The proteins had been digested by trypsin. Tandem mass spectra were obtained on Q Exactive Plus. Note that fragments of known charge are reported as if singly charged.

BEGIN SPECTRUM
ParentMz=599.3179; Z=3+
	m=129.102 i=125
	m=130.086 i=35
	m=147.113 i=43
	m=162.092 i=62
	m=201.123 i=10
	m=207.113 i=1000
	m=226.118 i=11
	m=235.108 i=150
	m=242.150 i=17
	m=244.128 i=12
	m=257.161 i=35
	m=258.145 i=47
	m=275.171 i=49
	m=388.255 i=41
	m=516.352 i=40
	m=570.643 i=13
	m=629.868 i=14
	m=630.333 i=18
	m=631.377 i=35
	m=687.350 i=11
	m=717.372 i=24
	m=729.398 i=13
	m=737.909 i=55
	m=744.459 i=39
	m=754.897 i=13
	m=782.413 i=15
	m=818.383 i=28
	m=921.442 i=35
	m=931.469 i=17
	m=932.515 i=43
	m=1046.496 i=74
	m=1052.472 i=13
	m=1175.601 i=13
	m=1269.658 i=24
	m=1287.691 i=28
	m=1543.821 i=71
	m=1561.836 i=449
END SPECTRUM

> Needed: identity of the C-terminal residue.
K = lysine.

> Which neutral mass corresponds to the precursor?
1794.932 Da [(m/z − 1.00728) × 3].

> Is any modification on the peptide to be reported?
Negative.

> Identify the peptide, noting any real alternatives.
SFSTDRVAGMLDKLQK
Posterior probability: 99%

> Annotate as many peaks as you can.
147.113 -> y1 +K | 275.171 -> y2 +Q | 388.255 -> y3 +L | 516.352 -> y4 +K | 631.377 -> y5 +D | 744.459 -> y6 +L | 932.515 -> y8 +GM | 629.868 -> y11 2+ +RVA | 737.909 -> y13 2+ +TD | 1561.836 -> y14 +S | 235.108 -> b2 +SF | 921.442 -> b9 | 129.102 -> y1-H2O | 130.086 -> y1-NH3 | 257.161 -> y2-H2O | 258.145 -> y2-NH3 | 729.398 -> y13-NH3 2+ | 1543.821 -> y14-H2O | 207.113 -> a2 | 242.150 -> internal LQ | 244.128 -> internal DK